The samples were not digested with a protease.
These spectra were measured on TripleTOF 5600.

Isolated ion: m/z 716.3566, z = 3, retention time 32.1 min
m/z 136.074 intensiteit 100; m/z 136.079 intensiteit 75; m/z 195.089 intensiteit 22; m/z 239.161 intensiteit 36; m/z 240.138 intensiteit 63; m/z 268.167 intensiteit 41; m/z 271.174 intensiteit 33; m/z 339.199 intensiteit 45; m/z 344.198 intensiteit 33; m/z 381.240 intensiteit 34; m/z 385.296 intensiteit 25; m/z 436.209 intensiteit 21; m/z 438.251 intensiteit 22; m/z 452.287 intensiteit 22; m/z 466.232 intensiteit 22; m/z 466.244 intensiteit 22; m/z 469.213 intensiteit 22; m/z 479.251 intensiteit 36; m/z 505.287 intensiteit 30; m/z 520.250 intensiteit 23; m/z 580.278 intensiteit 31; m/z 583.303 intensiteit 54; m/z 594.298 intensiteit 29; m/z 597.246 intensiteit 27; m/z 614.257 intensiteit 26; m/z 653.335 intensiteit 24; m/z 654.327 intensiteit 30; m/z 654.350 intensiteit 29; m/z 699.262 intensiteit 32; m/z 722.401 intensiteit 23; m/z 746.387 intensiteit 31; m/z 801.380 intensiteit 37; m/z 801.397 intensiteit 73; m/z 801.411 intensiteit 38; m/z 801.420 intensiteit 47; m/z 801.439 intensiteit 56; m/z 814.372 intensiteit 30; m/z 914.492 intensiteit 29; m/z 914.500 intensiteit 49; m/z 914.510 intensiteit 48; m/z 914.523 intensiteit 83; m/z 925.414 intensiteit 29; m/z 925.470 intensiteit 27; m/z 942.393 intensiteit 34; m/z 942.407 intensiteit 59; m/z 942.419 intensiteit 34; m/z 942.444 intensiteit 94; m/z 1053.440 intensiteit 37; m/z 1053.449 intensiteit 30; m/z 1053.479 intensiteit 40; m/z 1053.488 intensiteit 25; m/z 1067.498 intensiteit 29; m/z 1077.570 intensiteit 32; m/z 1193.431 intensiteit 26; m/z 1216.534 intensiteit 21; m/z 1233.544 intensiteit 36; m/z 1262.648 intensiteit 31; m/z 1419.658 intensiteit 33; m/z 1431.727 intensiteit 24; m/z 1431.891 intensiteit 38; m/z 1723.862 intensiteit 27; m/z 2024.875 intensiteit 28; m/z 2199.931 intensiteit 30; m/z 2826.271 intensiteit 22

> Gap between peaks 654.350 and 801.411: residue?
Subtraction gives 147.061, which matches the residue mass of phenylalanine (F) (147.068).

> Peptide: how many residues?
20 amino acid residues.

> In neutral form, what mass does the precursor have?
The calculation (m/z − 1.00728) × 3 returns 2146.048 Da.

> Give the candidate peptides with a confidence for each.
APAVISDFIYQGASLHNQTD
Posterior probability: 99%

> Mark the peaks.
614.257 (y5+) | 814.372 (y7+ +SL) | 942.419 (y9+ +GA) | 1233.544 (y11+ +YQ) | 240.138 (b3+ +APA) | 339.199 (b4+ +V) | 452.287 (b5+ +I) | 654.350 (b7+ +SD) | 801.411 (b8+ +F) | 914.500 (b9+ +I) | 1077.570 (b10+ +Y) | 1262.648 (b12+ +QG) | 925.414 (y9-NH3+) | 1053.449 (y10-NH3+) | 1216.534 (y11-NH3+) | 268.167 (int PAV) | 583.303 (int PAVISD) | 136.074 (Y immonium)

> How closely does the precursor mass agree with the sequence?
The calculated value is m/z 716.3516, and the resulting error is +6.9 ppm.

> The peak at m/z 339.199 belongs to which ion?
m/z 339.199: b4+, the first 4 residues (APAV), charge 1+.